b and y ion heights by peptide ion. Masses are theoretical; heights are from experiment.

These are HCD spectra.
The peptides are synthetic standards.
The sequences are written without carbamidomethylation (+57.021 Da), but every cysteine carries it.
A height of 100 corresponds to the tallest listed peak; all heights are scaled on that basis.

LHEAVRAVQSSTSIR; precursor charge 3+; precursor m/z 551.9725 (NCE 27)
* 175.119 -> 2.0 (y1)
* 251.150 -> 28.0 (b2)
* 380.193 -> 5.0 (b3)
* 438.756 -> 3.0 (b8++)
* 502.785 -> 3.0 (b9++)
* 546.301 -> 8.0 (b10++)
* 552.810 -> 2.0 (y10++)
* 602.344 -> 4.0 (y11++)
* 637.862 -> 20.0 (y12++)
* 650.347 -> 2.0 (y6)
* 702.384 -> 100.0 (y13++)
* 770.913 -> 4.0 (y14++)
* 778.405 -> 3.0 (y7)

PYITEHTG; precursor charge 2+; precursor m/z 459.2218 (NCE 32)
* 177.087 -> 37.0 (y2)
* 261.123 -> 100.0 (b2)
* 314.146 -> 84.0 (y3)
* 371.182 -> 23.0 (b6++)
* 374.207 -> 21.0 (b3)
* 443.188 -> 21.0 (y4)
* 544.236 -> 64.0 (y5)
* 657.320 -> 78.0 (y6)
* 820.384 -> 50.0 (y7)

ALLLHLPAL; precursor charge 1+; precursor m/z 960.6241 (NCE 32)
* 185.128 -> 5.0 (b2)
* 298.213 -> 22.0 (b3)
* 300.192 -> 10.0 (y3)
* 411.297 -> 11.0 (b4)
* 413.276 -> 5.0 (y4)
* 548.355 -> 100.0 (b5)
* 550.335 -> 7.0 (y5)
* 661.440 -> 88.0 (b6)
* 663.419 -> 3.0 (y6)
* 829.529 -> 2.0 (b8)

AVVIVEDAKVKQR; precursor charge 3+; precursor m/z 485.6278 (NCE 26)
* 171.113 -> 24.0 (b2)
* 270.181 -> 11.0 (b3)
* 365.240 -> 3.0 (y6++)
* 383.265 -> 2.0 (b4)
* 422.754 -> 3.0 (y7++)
* 431.272 -> 1.0 (y3)
* 487.275 -> 11.0 (y8++)
* 530.341 -> 2.0 (y4)
* 536.809 -> 57.0 (y9++)
* 593.351 -> 65.0 (y10++)
* 642.885 -> 100.0 (y11++)
* 658.436 -> 1.0 (y5)
* 692.420 -> 2.0 (y12++)
* 729.473 -> 2.0 (y6)
* 973.543 -> 2.0 (y8)
* 1072.611 -> 1.0 (y9)

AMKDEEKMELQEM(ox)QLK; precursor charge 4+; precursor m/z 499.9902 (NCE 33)
* 147.113 -> 59.0 (y1)
* 203.085 -> 21.0 (b2)
* 260.197 -> 27.0 (y2)
* 268.149 -> 2.0 (y4++)
* 278.134 -> 5.0 (b7+++)
* 331.180 -> 3.0 (b3)
* 332.670 -> 4.0 (y5++)
* 364.828 -> 5.0 (b9+++)
* 388.255 -> 22.0 (y3)
* 416.697 -> 4.0 (b7++)
* 445.209 -> 3.0 (b11+++)
* 446.207 -> 19.0 (b4)
* 482.217 -> 18.0 (b8++)
* 535.291 -> 63.0 (y4)
* 546.739 -> 100.0 (b9++)
* 575.249 -> 16.0 (b5)
* 598.959 -> 2.0 (y14+++)
* 603.281 -> 47.0 (b10++)
* 647.331 -> 13.0 (y10++)
* 664.333 -> 90.0 (y5)
* 667.310 -> 12.0 (b11++)
* 704.292 -> 25.0 (b6)
* 731.831 -> 7.0 (b12++)
* 776.373 -> 16.0 (y12++)
* 792.392 -> 12.0 (y6)
* 805.349 -> 6.0 (b13++)
* 832.387 -> 16.0 (b7)
* 833.887 -> 2.0 (y13++)
* 905.476 -> 3.0 (y7)
* 963.427 -> 6.0 (b8)
* 1092.470 -> 9.0 (b9)

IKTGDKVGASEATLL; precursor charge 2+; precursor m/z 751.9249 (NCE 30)
* 132.102 -> 4.2 (y1)
* 242.186 -> 50.7 (b2)
* 245.186 -> 49.3 (y2)
* 343.234 -> 9.9 (b3)
* 346.234 -> 9.9 (y3)
* 417.271 -> 2.8 (y4)
* 479.272 -> 5.6 (b10++)
* 515.282 -> 11.3 (b5)
* 543.793 -> 11.3 (b11++)
* 546.313 -> 1.4 (y5)
* 579.312 -> 38.0 (b12++)
* 629.836 -> 100.0 (b13++)
* 633.345 -> 2.8 (y6)
* 643.377 -> 14.1 (b6)
* 686.378 -> 64.8 (b14++)
* 695.383 -> 16.9 (y14++)
* 742.446 -> 18.3 (b7)
* 761.404 -> 2.8 (y8)
* 799.467 -> 2.8 (b8)
* 870.504 -> 14.1 (b9)
* 957.536 -> 7.0 (b10)
* 988.567 -> 4.2 (y10)
* 1086.579 -> 15.5 (b11)
* 1103.594 -> 1.4 (y11)
* 1157.616 -> 25.3 (b12)
* 1160.616 -> 5.6 (y12)
* 1258.664 -> 31.0 (b13)
* 1261.663 -> 32.4 (y13)

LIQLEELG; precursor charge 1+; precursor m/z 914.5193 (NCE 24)
* 227.175 -> 6.0 (b2)
* 318.166 -> 1.0 (y3)
* 355.234 -> 50.0 (b3)
* 447.209 -> 2.0 (y4)
* 468.318 -> 23.0 (b4)
* 560.293 -> 9.0 (y5)
* 597.361 -> 36.0 (b5)
* 688.351 -> 13.0 (y6)
* 726.403 -> 100.0 (b6)
* 839.487 -> 65.0 (b7)

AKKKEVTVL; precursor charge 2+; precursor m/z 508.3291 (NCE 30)
* 132.102 -> 14.0 (y1)
* 200.139 -> 12.0 (b2)
* 231.170 -> 20.0 (y2)
* 393.248 -> 14.0 (b7++)
* 442.782 -> 100.0 (b8++)
* 472.811 -> 14.0 (y8++)
* 684.440 -> 16.0 (b6)
* 688.424 -> 6.0 (y6)
* 785.488 -> 16.0 (b7)
* 816.519 -> 16.0 (y7)
* 884.556 -> 12.0 (b8)

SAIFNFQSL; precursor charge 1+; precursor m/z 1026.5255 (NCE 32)
* 132.102 -> 9.0 (y1)
* 159.076 -> 13.0 (b2)
* 219.134 -> 4.0 (y2)
* 272.160 -> 100.0 (b3)
* 347.193 -> 20.0 (y3)
* 419.229 -> 25.0 (b4)
* 494.261 -> 15.0 (y4)
* 533.272 -> 27.0 (b5)
* 608.304 -> 2.0 (y5)
* 680.340 -> 55.0 (b6)
* 755.372 -> 3.0 (y6)
* 808.399 -> 3.0 (b7)
* 895.431 -> 2.0 (b8)

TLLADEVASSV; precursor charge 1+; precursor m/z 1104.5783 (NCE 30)
* 205.118 -> 8.7 (y2)
* 215.139 -> 94.6 (b2)
* 292.150 -> 10.9 (y3)
* 328.223 -> 90.2 (b3)
* 363.187 -> 9.8 (y4)
* 399.260 -> 43.5 (b4)
* 514.287 -> 52.2 (b5)
* 643.330 -> 100.0 (b6)
* 742.398 -> 66.3 (b7)
* 813.435 -> 28.3 (b8)

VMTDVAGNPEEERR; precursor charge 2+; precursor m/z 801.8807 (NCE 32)
* 175.119 -> 21.0 (y1)
* 231.116 -> 14.0 (b2)
* 331.220 -> 16.0 (y2)
* 332.164 -> 5.0 (b3)
* 447.191 -> 16.0 (b4)
* 460.263 -> 8.0 (y3)
* 465.225 -> 2.0 (y7++)
* 493.736 -> 6.0 (y8++)
* 529.255 -> 8.0 (y9++)
* 546.259 -> 4.0 (b5)
* 578.789 -> 100.0 (y10++)
* 589.305 -> 7.0 (y4)
* 617.296 -> 2.0 (b6)
* 636.302 -> 6.0 (y11++)
* 674.318 -> 3.0 (b7)
* 686.826 -> 17.0 (y12++)
* 752.346 -> 10.0 (y13++)
* 788.361 -> 5.0 (b8)
* 815.401 -> 11.0 (y6)
* 929.444 -> 3.0 (y7)
* 986.465 -> 8.0 (y8)
* 1057.502 -> 10.0 (y9)
* 1271.597 -> 2.0 (y11)
* 1372.645 -> 4.0 (y12)
* 1428.642 -> 4.0 (b13)